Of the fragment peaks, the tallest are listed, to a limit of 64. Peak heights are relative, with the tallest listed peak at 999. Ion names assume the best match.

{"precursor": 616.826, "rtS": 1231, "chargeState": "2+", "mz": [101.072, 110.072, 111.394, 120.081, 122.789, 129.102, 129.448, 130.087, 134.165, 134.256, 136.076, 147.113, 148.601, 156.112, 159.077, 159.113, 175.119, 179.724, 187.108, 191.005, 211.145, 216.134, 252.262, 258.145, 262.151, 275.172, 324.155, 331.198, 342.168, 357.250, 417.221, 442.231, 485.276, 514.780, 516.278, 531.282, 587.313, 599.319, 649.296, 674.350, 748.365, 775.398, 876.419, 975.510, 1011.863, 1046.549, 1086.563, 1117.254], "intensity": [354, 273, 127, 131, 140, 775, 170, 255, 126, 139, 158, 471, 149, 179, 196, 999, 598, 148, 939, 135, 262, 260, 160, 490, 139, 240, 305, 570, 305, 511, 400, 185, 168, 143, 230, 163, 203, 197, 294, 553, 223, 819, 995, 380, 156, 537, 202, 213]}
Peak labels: 147.113 -> y1 +K, 331.198 -> y3 +PS, 516.278 -> y5 +GQ, 587.313 -> y6 +A, 674.350 -> y7 +S, 775.398 -> y8 +T, 975.510 -> y10 +SL, 1046.549 -> y11 +A, 187.108 -> b2 +SV, 258.145 -> b3 +A, 129.102 -> y1-H2O, 130.087 -> y1-NH3, 216.134 -> y2-H2O, 442.231 -> y4-NH3, 159.113 -> a2, 159.077 -> AS internal, 101.072 -> imm(Q)
Possible peptides:
1. SVASLTSAGQPSK [0.99]
Modified residues: none; Explained intensity: 52%; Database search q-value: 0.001; Protein match: Mycosin-3 (mycP3, O53695); Residues: 284-296; Neutral mass: 1231.637 Da; Order not fixed by the main ion series: S1-V2, S4-L5, G9-Q10, P11-S12

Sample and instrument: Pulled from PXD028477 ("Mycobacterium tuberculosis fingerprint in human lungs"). The study's record names Homo sapiens and Mycobacterium tuberculosis H37Rv. The sample: material: exhaled breath condensate; extract: total protein, trypsin digest. The digest was prepared with trypsin. MS instrument: Q Exactive HF-X.